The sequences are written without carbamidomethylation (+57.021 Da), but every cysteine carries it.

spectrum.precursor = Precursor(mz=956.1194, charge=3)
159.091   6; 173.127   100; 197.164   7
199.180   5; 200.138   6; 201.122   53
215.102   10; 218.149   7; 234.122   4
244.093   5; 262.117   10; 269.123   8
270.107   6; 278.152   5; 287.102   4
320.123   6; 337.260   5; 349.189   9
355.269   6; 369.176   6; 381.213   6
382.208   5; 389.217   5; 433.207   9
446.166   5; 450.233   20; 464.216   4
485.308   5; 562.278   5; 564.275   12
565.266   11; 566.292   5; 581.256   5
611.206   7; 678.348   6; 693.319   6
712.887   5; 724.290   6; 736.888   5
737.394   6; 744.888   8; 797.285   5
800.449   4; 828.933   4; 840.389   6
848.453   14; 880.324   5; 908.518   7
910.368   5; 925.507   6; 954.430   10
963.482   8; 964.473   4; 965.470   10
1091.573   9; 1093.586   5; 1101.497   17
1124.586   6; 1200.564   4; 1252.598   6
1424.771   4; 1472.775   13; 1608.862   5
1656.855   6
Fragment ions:
- y2 +MK, 278.152
- y3 +A, 349.189
- y4 +D, 464.216
- y5 +T, 565.266
- y6 +I, 678.348
- y8 +GL, 848.453
- y9 +D, 963.482
- y10 +K, 1091.573
- y14, 1472.775
- y14++, 736.888
- y16 +PS, 1656.855
- y16++, 828.933
- b2 +TV, 201.122
- a2, 173.127
- int(VD), 215.102
- int(DAG), 244.093
- int(PGN), 269.123
- int(GFD), 320.123
- int(PGNI), 382.208
- int(M[Oxidation]NPS), 446.166
- int(PSPGNI), 566.292
- y14++ iso1, 737.394
Peptide call: TVVDAGSGFDM[Oxidation]NPSPGNIKDGLITDAMK (prob. 0.90)
Mods: oxidation on M11
Precursor error: -5.6 ppm
Taxon: Flavobacterium johnsoniae
Neutral mass: 2865.336 Da

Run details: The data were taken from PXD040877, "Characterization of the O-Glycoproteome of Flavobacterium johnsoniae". The analysed material came from Flavobacterium johnsoniae UW101. Experimental condition: strain: UW101; material: soluble fraction; extract: SDS-PAGE gel bands, trypsin digest. Digestion protease: trypsin. Analysis was carried out on Orbitrap Fusion Lumos.